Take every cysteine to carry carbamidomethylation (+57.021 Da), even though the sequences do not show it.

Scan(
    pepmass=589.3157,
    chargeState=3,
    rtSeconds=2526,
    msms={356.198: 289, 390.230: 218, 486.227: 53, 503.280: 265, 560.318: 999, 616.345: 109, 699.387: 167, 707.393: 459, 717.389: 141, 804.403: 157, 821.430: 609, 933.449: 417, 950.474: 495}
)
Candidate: NQIFITVENFGLNTR
Conf.: 99%
PTMs: none | Calculated mass: 1764.9159 Da | Share of listed intensity explained: 89% | Backbone bonds with an ion: 7 of 14 | From protein: NAD(P)H-quinone oxidoreductase subunit 5, chloroplastic (ndhF, P56752) | Position in protein: 521-535 | Measured neutral mass: 1764.925 Da | Order taken from the database: N1-I3, F4-I5, G11-R15
Identified fragments: 356.198 (b3+), 486.227 (b4-NH3+), 560.318 (y5+), 616.345 (b5+), 699.387 (b6-H2O+), 707.393 (y6+), 717.389 (b6+), 804.403 (y7-NH3+), 821.430 (y7+), 933.449 (y8-NH3+), 950.474 (y8+)

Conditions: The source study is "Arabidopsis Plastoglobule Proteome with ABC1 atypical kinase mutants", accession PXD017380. Material from Arabidopsis thaliana was analysed. Recorded for this sample: strain: Col-0; time: 2.5 weeks growth; medium: soil, 16 hour photoperiod. Proteins were proteolysed with trypsin. Instrument for these spectra: Q Exactive.